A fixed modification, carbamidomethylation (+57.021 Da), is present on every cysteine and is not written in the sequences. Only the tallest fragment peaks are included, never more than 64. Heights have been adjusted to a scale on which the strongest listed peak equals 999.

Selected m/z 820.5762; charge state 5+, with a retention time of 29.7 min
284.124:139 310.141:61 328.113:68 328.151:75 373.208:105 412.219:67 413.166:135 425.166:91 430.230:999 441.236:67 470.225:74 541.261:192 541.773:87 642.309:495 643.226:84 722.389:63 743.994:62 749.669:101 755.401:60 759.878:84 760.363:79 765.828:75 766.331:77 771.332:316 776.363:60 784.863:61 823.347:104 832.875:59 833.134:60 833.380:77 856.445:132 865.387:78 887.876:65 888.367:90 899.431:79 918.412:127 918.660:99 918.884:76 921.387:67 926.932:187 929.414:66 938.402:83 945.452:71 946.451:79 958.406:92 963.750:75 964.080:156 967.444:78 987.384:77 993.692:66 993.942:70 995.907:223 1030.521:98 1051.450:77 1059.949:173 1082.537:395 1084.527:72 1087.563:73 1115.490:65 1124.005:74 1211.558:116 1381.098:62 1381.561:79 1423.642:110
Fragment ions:
430.230: y4
642.309: y6 +PD
755.401: y7 +I
856.445: y8 +T
1082.537: y10 +PE
541.773: y10++
926.932: y16++
470.225: b4
771.332: b6 +WD
765.828: b12++
823.347: b13++ +D
887.876: b14++ +E
938.402: b15++ +T
995.907: b16++ +D
1059.949: b17++ +K
1124.005: b18++ +K
749.669: b18+++
963.750: b23+++
1115.490: b27+++
412.219: y4-H2O
918.412: y16-NH3++
987.384: b16-NH3++
1051.450: b17-NH3++
284.124: PDA internal
310.141: PDP internal
328.113: PDD internal
328.151: PET internal
425.166: PDPD internal
441.236: PETI internal
766.331: b12++ M+1
964.080: b23+++ M+1
Potential peptides:
1. KPEDWDDREMIDDETDKKPDDWEKPETIPDPDAK, fairly high
Elemental formula: C176H264N44O67S
Monoisotopic mass: 4097.8324 Da
Explained intensity: 64%
Bond coverage: 15 of 33
Protein: Calreticulin (M513_10576, A0A085LUB9)
Protein positions: 214-247

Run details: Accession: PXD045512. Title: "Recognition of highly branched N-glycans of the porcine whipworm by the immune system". Organism: Trichuris suis. Proteolytic enzyme: trypsin. The instrument was Q Exactive.